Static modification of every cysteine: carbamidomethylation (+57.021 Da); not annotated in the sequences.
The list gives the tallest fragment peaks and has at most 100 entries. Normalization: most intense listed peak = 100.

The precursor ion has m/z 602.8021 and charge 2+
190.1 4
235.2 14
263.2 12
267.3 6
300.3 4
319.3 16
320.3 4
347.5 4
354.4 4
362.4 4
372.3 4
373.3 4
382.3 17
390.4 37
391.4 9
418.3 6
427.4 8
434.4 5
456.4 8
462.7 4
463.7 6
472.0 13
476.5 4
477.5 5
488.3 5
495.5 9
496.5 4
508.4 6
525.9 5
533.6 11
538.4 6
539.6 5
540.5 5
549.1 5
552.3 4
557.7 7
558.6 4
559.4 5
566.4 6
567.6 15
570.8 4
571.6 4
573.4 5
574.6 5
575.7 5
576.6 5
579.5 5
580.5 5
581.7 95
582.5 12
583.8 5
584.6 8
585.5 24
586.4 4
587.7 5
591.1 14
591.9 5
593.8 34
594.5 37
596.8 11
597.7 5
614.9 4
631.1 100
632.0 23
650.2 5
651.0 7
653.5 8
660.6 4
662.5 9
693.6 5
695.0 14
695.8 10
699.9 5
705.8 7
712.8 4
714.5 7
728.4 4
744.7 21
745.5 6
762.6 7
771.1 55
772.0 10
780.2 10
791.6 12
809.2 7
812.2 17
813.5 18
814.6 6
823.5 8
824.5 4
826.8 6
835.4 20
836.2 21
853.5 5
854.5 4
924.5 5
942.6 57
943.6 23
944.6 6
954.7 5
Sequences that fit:
- YVECSALTQK(+6), secure
Mods: a heavy SILAC label on K10; Molecular formula: C45[13C]6H83N13O18S; Share of listed intensity explained: 21%; Cleavages seen: 6 of 9; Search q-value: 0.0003; Precursor neutral mass: 1203.590 Da
Peaks accounted for: 382.3 y3, 495.5 y4, 566.4 y5, 653.5 y6, 813.5 y7, 942.6 y8, 472.0 y8^2, 263.2 b2, 552.3 b4, 823.5 b7, 235.2 a2, 593.8 p-H2O^2, 496.5 y4 iso1, 814.6 y7 iso1, 824.5 b7 iso1, 943.6 y8 iso1

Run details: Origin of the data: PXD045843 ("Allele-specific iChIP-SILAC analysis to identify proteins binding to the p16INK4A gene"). The biological source of the sample is Homo sapiens. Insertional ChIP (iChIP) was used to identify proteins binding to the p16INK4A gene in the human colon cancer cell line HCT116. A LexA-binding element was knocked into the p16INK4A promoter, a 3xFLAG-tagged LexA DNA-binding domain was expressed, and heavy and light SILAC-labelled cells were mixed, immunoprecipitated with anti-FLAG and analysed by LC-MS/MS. Sample conditions: strain: HCT116; material: cells; treatment: anti-FLAG immunoprecipitation (iChIP of p16INK4A locus). The digesting enzyme was trypsin. For these measurements the instrument was LTQ Orbitrap Velos and fragmentation was done by CID. MS2 resolution: low (0.5 m/z tolerance).